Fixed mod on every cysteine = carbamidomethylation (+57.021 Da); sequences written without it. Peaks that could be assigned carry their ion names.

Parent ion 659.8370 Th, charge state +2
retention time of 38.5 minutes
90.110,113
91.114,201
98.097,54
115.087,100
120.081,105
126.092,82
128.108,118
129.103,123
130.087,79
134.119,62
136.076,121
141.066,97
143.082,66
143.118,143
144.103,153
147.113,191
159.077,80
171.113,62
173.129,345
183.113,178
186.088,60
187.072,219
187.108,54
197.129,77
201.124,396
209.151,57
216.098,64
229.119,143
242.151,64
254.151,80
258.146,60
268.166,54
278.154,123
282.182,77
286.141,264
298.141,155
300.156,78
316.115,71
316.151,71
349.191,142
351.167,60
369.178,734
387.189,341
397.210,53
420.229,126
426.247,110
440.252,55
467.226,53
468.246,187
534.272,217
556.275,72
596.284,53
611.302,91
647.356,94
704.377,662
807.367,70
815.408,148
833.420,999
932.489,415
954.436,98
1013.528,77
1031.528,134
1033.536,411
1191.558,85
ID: no reliable match
Measured neutral mass: 1317.659 Da

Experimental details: The sample: organism: mouse cecal microbiota; treatment: 100% U-13C glucose labelling; medium: deoxygenated M9 medium with 0.3 g/L sodium thioglycolate; setting: anaerobic incubation. The sample was digested using trypsin. These are HCD spectra acquired on Orbitrap Fusion Lumos.